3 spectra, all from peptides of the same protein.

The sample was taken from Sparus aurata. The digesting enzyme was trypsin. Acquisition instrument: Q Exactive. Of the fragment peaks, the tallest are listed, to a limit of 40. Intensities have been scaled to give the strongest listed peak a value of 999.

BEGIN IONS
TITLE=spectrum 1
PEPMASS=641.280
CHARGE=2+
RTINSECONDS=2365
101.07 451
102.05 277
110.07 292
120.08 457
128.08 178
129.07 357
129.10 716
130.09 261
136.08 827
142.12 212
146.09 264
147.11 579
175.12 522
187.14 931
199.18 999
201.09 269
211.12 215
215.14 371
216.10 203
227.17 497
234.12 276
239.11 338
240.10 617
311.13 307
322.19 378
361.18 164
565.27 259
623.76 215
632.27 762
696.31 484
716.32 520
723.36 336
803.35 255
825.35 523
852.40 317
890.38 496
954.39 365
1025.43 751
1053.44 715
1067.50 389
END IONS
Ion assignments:
  632.27 precursor-H2O++
  1025.43 y8
  240.10 b2-NH3
  825.35 y6
  175.12 y1
  696.31 y5
  120.08 immonium F
  101.07 a1
  322.19 y2
  954.39 y7
  239.11 b2-H2O
  311.13 b3-NH3
  102.05 immonium E
  565.27 y4
Best hit: QQAEEMNEFR
Estimated confidence: 99%
Likely co-fragmented peptide: ILYSSPEEGER, charge 2, m/z 640.31; its peaks: b2 227.17, y3 361.18, y6 716.32, y7 803.35, y8 890.38, y9 1053.44

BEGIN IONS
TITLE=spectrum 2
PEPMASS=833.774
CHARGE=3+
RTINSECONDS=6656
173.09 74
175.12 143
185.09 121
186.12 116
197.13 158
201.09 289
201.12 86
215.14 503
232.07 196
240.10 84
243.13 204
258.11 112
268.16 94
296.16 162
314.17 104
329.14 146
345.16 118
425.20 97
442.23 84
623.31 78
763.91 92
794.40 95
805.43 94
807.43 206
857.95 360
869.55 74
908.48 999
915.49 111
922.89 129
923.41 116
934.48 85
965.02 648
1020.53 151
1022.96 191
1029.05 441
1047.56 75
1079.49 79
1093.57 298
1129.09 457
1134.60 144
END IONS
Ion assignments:
  908.48 y15++
  965.02 y16++
  215.14 a2
  1129.09 y19++
  1029.05 y17++
  857.95 y14++
  1093.57 y18++
  201.09 int. AE
  807.43 y13++
  243.13 b2
  296.16 b3-H2O
  1020.53 y17-NH3++
  329.14 int. AEQ
  175.12 y1
  258.11 int. EQ
  314.17 b3
  425.20 b4-H2O
  763.91 y12++
  442.23 int. LAEQ
  240.10 int. EQ-H2O
  173.09 int. AE-CO
  869.55 y7
Best hit: ELAEQITTSEQERDLNIIQIR
Estimated confidence: 99%

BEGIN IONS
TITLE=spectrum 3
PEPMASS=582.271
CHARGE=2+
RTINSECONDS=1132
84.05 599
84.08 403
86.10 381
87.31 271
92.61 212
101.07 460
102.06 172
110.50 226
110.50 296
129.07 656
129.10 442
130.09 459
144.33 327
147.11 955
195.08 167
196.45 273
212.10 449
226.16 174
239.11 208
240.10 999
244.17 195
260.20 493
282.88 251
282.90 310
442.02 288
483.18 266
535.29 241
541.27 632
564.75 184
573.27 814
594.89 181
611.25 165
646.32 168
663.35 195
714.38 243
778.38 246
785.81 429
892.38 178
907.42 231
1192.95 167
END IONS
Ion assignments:
  240.10 b2-NH3
  147.11 y1
  573.27 precursor-H2O++
  84.05 immonium E-H2O
  260.20 y2
  101.07 a1
  130.09 y1-NH3
  129.10 y1-H2O
  84.08 immonium K-NH3
  86.10 immonium L/I
  483.18 b4-H2O
  778.38 y6
  714.38 y6-CH4SO
  535.29 y4
  907.42 y7
  239.11 b2-H2O
  663.35 y5
  102.06 immonium E
  646.32 y5-NH3
  611.25 b5-H2O
Best hit: QQEDQM[+15.9949]QLK
Estimated confidence: 99%

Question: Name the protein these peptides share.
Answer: Uncharacterized LOC115582431 (LOC115582431, A0A671USS1).

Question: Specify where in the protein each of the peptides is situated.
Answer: ELAEQITTSEQERDLNIIQIR (488-508), QQEDQMQLK (558-566), QQAEEMNEFR (621-630).

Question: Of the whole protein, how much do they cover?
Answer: Residue count: 40 covered of 734 total (5%).